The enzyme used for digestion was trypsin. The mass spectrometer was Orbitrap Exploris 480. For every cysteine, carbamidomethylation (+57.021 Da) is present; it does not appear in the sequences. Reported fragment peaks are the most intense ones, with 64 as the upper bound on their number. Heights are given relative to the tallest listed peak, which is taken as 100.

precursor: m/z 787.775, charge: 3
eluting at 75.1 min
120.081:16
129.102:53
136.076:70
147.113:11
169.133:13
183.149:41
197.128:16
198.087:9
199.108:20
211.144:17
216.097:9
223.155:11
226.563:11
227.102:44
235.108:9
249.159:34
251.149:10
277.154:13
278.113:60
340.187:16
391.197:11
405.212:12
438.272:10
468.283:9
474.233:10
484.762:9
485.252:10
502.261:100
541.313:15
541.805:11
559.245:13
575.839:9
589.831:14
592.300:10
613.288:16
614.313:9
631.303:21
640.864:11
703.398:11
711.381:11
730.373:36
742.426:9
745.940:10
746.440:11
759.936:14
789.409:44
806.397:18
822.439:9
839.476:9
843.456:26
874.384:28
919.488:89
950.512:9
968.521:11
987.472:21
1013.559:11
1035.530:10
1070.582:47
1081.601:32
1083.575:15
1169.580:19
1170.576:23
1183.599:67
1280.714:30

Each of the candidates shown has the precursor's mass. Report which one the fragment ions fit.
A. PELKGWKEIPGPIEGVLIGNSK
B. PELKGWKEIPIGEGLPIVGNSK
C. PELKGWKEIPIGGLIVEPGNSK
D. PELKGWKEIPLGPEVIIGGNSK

Answer: C
Matched ions (b and y): 14 for A, 16 for B, 21 for C and 16 for D.

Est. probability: 99%
Peak assignments: 129.102 is y1-H2O+ | 147.113 is y1+ | 199.108 is a2+ | 227.102 is b2+ | 340.187 is b3+ | 405.212 is y4+ | 438.272 is internal PIGGL | 468.283 is b4+ | 484.762 is b8++ | 502.261 is y5+ | 589.831 is b10++ | 613.288 is y6-H2O+ | 631.303 is y6+ | 640.864 is y13++ | 703.398 is b13++ | 711.381 is b6+ | 730.373 is y7+ | 759.936 is b14++ | 839.476 is b7+ | 843.456 is y8+ | 950.512 is b8-H2O+ | 968.521 is b8+ | 1013.559 is y10+ | 1070.582 is y11+ | 1081.601 is b9+ | 1280.714 is y13+